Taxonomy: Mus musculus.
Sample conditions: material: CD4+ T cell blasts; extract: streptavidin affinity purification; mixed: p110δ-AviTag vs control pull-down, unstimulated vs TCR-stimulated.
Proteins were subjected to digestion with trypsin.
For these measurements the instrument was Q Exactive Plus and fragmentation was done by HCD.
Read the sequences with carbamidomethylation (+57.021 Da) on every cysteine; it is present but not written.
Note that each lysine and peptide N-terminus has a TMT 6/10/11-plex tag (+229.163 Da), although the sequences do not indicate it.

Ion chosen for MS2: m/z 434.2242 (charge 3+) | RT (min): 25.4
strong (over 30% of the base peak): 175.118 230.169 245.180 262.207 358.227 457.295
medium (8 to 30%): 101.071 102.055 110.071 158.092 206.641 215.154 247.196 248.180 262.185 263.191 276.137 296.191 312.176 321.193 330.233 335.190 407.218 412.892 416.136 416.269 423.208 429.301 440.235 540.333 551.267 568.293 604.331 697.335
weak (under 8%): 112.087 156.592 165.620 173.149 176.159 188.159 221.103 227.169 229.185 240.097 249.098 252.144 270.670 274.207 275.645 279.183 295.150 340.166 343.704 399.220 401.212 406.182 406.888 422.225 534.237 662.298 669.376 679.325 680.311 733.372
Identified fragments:
- b1, 358.23
- b2, 457.30
- whole tag, 230.17
- y1, 175.12
- imm H, 110.07
- y3, 440.24
- y2, 312.18
- y4, 568.29
- a1, 330.23
- y4-NH3, 551.27
- a2, 429.30
- y5, 697.34
- b3-CH4SO, 540.33
- imm E, 102.06
- y3-NH3, 423.21
- b3, 604.33
- y4-NH3 2+, 276.14
- y1-NH3, 158.09
- imm Q, 101.07
- p-CH4SO 3+, 412.89
- b4-CH4SO, 669.38
- y5-H2O, 679.33
- y2 2+, 156.59
- y2-NH3, 295.15
- y5-H2O 2+, 340.17
- y5-NH3, 680.31
- b4, 733.37
- y3-H2O, 422.23
- imm R-NH3, 112.09
First choice: QVM[Oxidation]EQQHR, 0.99
Modifications: oxidation on M3 | Formula: C50[13C]4H90N17[15N]O17S | Calculated monoisotopic mass: 1299.6557 Da | Error: -3.8 ppm | Explained intensity: 60% | Bond coverage: 7 of 7 | Protein: Ena/VASP-like protein (Evl, P70429) | Residues: 140-147 | Protein's organism: Mus musculus | Precursor neutral mass: 1299.651 Da | Residues the ladder does not order: none